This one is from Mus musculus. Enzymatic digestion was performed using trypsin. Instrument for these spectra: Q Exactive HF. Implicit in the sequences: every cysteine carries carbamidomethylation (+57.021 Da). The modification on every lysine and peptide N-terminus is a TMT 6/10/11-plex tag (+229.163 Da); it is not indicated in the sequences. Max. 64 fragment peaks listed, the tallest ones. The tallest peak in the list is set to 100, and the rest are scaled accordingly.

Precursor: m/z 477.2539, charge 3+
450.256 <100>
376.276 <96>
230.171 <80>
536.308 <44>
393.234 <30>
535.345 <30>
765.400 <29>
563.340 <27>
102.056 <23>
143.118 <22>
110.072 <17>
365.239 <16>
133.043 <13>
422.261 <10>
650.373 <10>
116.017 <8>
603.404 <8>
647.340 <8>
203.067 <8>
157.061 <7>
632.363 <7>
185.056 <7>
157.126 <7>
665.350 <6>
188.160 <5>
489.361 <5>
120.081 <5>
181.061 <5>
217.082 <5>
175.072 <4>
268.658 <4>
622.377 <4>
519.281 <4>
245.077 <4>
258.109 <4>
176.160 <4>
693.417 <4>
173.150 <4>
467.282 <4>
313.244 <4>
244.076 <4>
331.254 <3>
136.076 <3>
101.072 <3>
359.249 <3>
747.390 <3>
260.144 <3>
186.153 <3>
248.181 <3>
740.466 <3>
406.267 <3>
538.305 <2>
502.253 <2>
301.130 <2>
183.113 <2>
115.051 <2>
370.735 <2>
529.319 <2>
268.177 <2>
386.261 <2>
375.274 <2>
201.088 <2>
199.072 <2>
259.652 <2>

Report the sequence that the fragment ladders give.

The precursor appears at m/z 477.2539 with charge 3+; its neutral mass is 1428.740 Da.

Here is the y series, read from the C-terminus and starting from water plus a proton (19.018):
y1 376.276: +357.258 = K(+229.16)
y2 536.308: +160.032 = C(+57.02)
y3 665.350: +129.042 = E
Subtracting the last y ion from MH+: 764.40 = an unread stretch

b series, read from the N-terminus, beginning at a proton (1.007):
b1 393.234: +392.227 = Y with the terminal +229.16
b2 450.256: +57.022 = G
b3 563.340: +113.084 = L/I
b4 650.373: +87.033 = S
b5 765.400: +115.027 = D
Remainder from the last b ion to MH+ minus water: 646.34 = an unread stretch

Match: YGISDECK, calculated mass 1428.732 Da. The ladders do not distinguish L from I.

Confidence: 0.99
Peak annotations:
  102.06 Imm-E
  133.04 Imm-C(cam)
  136.08 Imm-Y
  175.07 internal SD-CO
  185.06 internal SD-H2O
  203.07 internal SD
  217.08 internal DE-CO
  230.17 intact tag
  245.08 internal DE
  260.14 y2-NH3²⁺
  268.66 y2²⁺
  359.25 y1-NH3
  365.24 a1
  376.28 y1
  393.23 b1
  422.26 a2
  450.26 b2
  519.28 y2-NH3
  535.35 a3
  536.31 y2
  563.34 b3
  622.38 a4
  632.36 b4-H2O
  647.34 y3-H2O
  650.37 b4
  665.35 y3
  747.39 b5-H2O
  765.40 b5